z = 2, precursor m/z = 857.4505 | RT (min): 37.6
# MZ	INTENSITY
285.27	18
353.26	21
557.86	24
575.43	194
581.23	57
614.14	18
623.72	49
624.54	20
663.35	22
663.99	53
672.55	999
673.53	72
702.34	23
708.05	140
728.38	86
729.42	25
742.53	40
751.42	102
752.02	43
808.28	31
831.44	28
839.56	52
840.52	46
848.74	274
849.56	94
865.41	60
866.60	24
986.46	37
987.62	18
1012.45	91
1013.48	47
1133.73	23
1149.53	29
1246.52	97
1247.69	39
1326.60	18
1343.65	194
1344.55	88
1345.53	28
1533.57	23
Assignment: VLSAPPHFHFGQTNR(+6)
How sure: 0.99
Other contenders: none close
Modified residues: a heavy SILAC label on R15
Elemental formula: C72[13C]6H114N24O20
Mass error: +1.3 ppm
Explained intensity: 84%
Bond coverage: 9 of 14
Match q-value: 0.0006
Protein match: Elongation factor 1-gamma (Eef1g, Q9D8N0)
Observed mass: 1712.886 Da
Residues the ladder does not order: V1-L2, G11-R15
Explained peaks:
353.26  b(4)-H2O
575.43  y(9) 2+
581.23  y(5)
623.72  y(10) 2+
663.35  y(11)-H2O 2+
672.55  y(11) 2+
702.34  b(7)
708.05  y(12) 2+
728.38  y(6)
729.42  y(6) iso1
742.53  y(13)-H2O 2+
751.42  y(13) 2+
831.44  b(8)-H2O
848.74  precursor-H2O 2+
865.41  y(7)
866.60  y(7) iso1
986.46  b(9)
987.62  b(9) iso1
1012.45  y(8)
1013.48  y(8) iso1
1133.73  b(10)
1149.53  y(9)
1246.52  y(10)
1247.69  y(10) iso1
1326.60  y(11)-NH3
1343.65  y(11)
1344.55  y(11) iso1

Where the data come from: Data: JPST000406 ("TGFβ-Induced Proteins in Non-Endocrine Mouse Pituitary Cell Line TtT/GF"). The sample analysed here came from Mus musculus. The proteins had been digested by trypsin. Source instrument: LTQ Orbitrap. MS2 resolution: low (0.5 m/z tolerance).